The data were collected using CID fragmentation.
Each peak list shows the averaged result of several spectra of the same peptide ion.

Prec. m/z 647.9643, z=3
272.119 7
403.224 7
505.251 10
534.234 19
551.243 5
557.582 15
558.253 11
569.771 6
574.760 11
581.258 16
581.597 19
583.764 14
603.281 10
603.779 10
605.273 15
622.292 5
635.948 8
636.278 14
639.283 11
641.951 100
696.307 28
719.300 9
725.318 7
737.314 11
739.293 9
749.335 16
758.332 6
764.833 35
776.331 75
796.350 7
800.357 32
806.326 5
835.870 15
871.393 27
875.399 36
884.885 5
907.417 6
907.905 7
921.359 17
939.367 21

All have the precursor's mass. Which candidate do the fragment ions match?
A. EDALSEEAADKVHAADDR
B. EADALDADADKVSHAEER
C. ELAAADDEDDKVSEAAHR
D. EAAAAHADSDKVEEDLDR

Answer: D

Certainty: 99%
Assigned peaks: 403.22 [y3 +LDR], 776.33 [y6 +EED], 875.40 [y7 +V], 603.28 [y10 2+ +SDK], 696.31 [y12 2+ +AD], 764.83 [y13 2+ +H], 800.36 [y14 2+ +A], 835.87 [y15 2+ +A], 557.58 [y15 3+], 871.39 [y16 2+ +A], 581.26 [y16 3+], 272.12 [b3 +EAA], 551.24 [b6 +AAH], 622.29 [b7 +A], 737.31 [b8 +D], 939.37 [b10 +SD], 534.23 [b11 2+ +K], 583.76 [b12 2+ +V], 758.33 [y6-H2O], 719.30 [b8-H2O], 806.33 [b9-H2O], 921.36 [b10-H2O], 574.76 [b12-H2O 2+], 639.28 [b13-H2O 2+], 641.95 [prec-H2O 3+], 581.60 [y16 3+ iso1], 603.78 [y10 2+ iso1]